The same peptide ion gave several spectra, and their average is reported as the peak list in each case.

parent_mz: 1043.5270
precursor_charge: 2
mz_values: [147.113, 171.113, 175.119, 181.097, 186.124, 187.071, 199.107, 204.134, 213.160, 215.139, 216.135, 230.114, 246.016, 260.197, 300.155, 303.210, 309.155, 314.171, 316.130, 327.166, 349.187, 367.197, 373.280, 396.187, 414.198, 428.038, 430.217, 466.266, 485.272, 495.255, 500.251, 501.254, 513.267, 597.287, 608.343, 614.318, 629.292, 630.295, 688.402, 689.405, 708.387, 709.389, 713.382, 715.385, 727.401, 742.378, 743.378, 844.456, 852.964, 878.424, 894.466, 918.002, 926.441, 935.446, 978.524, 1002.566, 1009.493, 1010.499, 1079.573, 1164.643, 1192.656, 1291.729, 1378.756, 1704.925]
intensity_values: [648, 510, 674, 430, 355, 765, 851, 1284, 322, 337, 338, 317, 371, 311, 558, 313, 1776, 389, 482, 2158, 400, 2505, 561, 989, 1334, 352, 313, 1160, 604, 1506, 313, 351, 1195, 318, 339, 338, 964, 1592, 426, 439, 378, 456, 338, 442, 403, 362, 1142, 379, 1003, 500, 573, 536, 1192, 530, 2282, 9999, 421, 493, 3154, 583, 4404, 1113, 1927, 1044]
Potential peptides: {"DAIPTQSVLTITS[+79.9663]NVVYGK": "30%", "DAIPTQSVLTIT[+79.9663]SNVVYGK": "30%", "DAIPTQSVLT[+79.9663]ITSNVVYGK": "15%", "DAIPTQS[+79.9663]VLTITSNVVYGK": "10%"}
The fragments leave the site open.
From protein: Formate acetyltransferase 1 (pflB, P09373); Position in protein: 597-615
Peak identities for the first candidate:
147.113 y(1)
186.124 y(2)-18
187.071 b(2)
204.134 y(2)
300.155 b(3)
349.187 y(3)-18
367.197 y(3)
466.266 y(4)

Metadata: Biological source: Escherichia coli. Fragmentation method: HCD.